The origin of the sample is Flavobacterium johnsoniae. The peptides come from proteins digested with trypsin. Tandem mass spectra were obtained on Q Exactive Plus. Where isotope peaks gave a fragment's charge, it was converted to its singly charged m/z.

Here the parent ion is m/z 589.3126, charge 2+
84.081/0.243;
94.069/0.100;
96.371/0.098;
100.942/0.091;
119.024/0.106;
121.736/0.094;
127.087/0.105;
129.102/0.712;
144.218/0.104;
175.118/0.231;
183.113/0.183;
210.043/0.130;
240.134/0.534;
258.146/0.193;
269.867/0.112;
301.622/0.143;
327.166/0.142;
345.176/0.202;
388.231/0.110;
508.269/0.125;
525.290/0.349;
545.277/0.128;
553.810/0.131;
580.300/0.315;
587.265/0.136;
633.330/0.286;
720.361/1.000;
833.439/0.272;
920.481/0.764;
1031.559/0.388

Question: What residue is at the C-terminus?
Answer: R (arginine).

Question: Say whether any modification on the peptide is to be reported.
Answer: Nope.

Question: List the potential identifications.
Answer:
1. EKSISGSNTVR - 99%

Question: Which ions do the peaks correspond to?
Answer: 84.081 -> Imm-K-NH3; 175.118 -> y_1; 240.134 -> b_2-H2O; 258.146 -> b_2; 327.166 -> b_3-H2O; 345.176 -> b_3; 580.300 -> precursor-H2O(2+); 633.330 -> y_6; 720.361 -> y_7; 833.439 -> y_8; 920.481 -> y_9

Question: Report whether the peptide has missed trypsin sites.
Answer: Yes, 1; the enzyme did not cut after K2.

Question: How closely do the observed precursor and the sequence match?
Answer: Referenced to the computed m/z of 589.3122, the error is +0.7 ppm.

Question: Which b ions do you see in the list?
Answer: b2 and b3.